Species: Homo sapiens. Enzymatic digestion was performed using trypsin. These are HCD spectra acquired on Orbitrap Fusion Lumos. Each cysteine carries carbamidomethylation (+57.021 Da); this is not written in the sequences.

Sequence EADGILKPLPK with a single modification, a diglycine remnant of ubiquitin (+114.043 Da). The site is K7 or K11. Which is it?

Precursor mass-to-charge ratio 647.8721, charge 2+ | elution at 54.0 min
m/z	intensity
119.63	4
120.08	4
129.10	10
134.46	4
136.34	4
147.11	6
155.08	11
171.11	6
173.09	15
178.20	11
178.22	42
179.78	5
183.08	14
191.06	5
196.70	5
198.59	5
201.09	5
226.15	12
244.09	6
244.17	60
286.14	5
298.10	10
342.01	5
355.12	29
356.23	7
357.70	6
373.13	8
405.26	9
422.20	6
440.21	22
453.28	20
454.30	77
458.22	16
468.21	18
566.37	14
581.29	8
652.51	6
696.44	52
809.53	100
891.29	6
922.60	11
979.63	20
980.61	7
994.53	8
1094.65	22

The site of modification is K7; the peptide is EADGILK(gg)PLPK. K7 accounts for y1 at 147.11, y2 at 244.17 and y4 at 454.30, which K11 cannot do.

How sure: confident, 99%
Assignments:
  129.10 y1-H2O
  147.11 y1
  171.11 int. GI
  173.09 a2
  183.08 b2-H2O
  201.09 b2
  226.15 y2-H2O
  244.09 int. ADG
  244.17 y2
  286.14 int. DGI
  298.10 b3-H2O
  355.12 b4-H2O
  356.23 int. LK(gg)
  373.13 b4
  405.26 y6++
  453.28 int. LK(gg)P
  454.30 y4
  468.21 b5-H2O
  566.37 int. ILK(gg)P
  581.29 b6-H2O
  696.44 y5
  809.53 y6
  922.60 y7
  979.63 y8
  1094.65 y9